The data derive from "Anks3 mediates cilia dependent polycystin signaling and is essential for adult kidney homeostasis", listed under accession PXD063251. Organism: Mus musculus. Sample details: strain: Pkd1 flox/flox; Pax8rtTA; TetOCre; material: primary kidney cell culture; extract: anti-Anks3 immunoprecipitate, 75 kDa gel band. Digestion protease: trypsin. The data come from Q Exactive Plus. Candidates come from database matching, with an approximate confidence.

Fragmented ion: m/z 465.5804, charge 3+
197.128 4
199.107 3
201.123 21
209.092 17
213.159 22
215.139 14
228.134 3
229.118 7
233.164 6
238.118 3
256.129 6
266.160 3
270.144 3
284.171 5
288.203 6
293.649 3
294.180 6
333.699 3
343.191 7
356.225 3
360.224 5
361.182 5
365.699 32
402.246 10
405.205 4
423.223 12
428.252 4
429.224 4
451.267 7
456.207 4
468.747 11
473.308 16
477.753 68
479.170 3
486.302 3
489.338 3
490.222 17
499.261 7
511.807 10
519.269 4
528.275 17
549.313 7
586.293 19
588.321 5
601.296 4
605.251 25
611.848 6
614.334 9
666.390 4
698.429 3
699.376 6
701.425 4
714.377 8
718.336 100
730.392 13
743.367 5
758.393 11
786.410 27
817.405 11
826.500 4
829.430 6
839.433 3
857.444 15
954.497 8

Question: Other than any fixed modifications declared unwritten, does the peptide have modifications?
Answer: No, there is none to report.

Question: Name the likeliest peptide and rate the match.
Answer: EPLTPASLSSQHK
Estimated confidence: confident, 99%

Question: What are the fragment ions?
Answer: a2 at 199.107 | b2-H2O at 209.092 | int. PAS-H2O at 238.118 | int. PAS at 256.129 | y2-H2O at 266.160 | int. TPA at 270.144 | y2 at 284.171 | y5²⁺ at 293.649 | b4-H2O at 423.223 | y8²⁺ at 429.224 | y9-H2O²⁺ at 468.747 | y9²⁺ at 477.753 | y4 at 499.261 | y10-H2O²⁺ at 519.269 | y10²⁺ at 528.275 | y5 at 586.293 | y6 at 699.376 | y7 at 786.410 | y8-H2O at 839.433 | y8 at 857.444 | y9 at 954.497

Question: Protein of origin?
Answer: Protein hinderin (Kiaa1328, Q6NZK5), residues 530 to 542 (not unique: other genes encoding it, 1).

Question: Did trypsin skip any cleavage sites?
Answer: Missed cleavages: none.

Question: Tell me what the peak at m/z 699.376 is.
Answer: m/z 699.376 is y6: the last 6 residues (LSSQHK), charge 1+.